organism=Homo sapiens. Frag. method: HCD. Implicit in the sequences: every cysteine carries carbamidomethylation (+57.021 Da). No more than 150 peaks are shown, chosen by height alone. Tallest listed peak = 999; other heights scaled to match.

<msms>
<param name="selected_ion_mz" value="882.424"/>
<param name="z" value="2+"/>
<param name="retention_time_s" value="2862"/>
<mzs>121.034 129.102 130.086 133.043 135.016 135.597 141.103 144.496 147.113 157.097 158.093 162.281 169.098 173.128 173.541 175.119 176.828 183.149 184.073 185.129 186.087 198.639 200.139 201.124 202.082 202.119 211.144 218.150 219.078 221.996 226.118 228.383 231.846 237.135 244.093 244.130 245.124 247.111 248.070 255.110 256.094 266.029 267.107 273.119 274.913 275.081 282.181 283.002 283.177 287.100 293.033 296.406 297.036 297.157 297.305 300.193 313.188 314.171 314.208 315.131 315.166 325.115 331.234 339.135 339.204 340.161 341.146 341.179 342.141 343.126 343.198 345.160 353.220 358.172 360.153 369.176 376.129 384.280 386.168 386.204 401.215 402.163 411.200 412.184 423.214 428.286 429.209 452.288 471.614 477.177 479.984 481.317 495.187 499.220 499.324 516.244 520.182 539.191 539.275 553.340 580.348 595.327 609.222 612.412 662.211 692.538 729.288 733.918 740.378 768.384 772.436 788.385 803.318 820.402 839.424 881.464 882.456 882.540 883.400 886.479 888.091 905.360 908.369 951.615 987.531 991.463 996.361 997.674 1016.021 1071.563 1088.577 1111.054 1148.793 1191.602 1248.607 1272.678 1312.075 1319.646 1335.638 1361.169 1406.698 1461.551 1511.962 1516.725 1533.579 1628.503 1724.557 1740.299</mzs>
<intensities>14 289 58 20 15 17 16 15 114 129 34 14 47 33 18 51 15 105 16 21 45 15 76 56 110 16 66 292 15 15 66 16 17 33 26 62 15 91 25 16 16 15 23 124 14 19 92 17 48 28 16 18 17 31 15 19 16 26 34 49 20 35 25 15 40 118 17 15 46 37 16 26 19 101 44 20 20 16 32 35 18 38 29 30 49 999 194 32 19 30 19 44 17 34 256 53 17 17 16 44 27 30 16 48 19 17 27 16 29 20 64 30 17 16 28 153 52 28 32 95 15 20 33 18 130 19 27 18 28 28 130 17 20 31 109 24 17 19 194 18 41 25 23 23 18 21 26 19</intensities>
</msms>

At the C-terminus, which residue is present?
Lysine, K.

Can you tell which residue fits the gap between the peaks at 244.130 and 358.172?
Spacing 114.042 -> asparagine (N), residue mass 114.043.

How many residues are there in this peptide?
Residue count: 16.

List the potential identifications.
[Carbamyl]-ISNASCTTNCLAPLAK
Conf.: 0.99

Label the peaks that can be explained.
y(1)+ at 147.11, y(2)+ at 218.15, y(3)+ at 331.23, y(4)+ at 428.29, y(5)+ at 499.32, y(6)+ at 612.41, y(7)+ at 772.44, y(8)+ at 886.48, y(9)+ at 987.53, y(10)+ at 1088.58, y(11)+ at 1248.61, y(12)+ at 1335.64, b(1)+ at 157.10, b(2)+ at 244.13, b(3)+ at 358.17, b(4)+ at 429.21, b(5)+ at 516.24, y(1)-NH3+ at 130.09, y(2)-H2O+ at 200.14, y(2)-NH3+ at 201.12, y(3)-NH3+ at 314.21, b(2)-H2O+ at 226.12, b(3)-H2O+ at 340.16, b(3)-NH3+ at 341.15, b(4)-H2O+ at 411.20, b(4)-NH3+ at 412.18, b(5)-NH3+ at 499.22, a(1)+ at 129.10, a(4)+ at 401.22, internal-AP-CO at 141.10, internal-NA-CO at 158.09, internal-AP at 169.10, internal-PL-CO at 183.15, internal-SN-H2O at 184.07, internal-LA at 185.13, internal-NA at 186.09, internal-SN at 202.08, internal-PL at 211.14, internal-SC at 248.07, internal-SNA-H2O at 255.11, internal-SNA at 273.12, internal-NC at 275.08, internal-LAP at 282.18, internal-CLA at 345.16, internal-APLA at 353.22, internal-SNAS at 360.15, internal-TNC at 376.13, internal-CTTN at 477.18, Imm-C(cam) at 133.04

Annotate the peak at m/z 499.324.
The peak at m/z 499.324 belongs to y(5)+, i.e. the last 5 residues (APLAK), charge 1+.

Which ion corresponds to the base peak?
You are looking at y(4)+ at m/z 428.286, which corresponds to the last 4 residues (PLAK), charge 1+.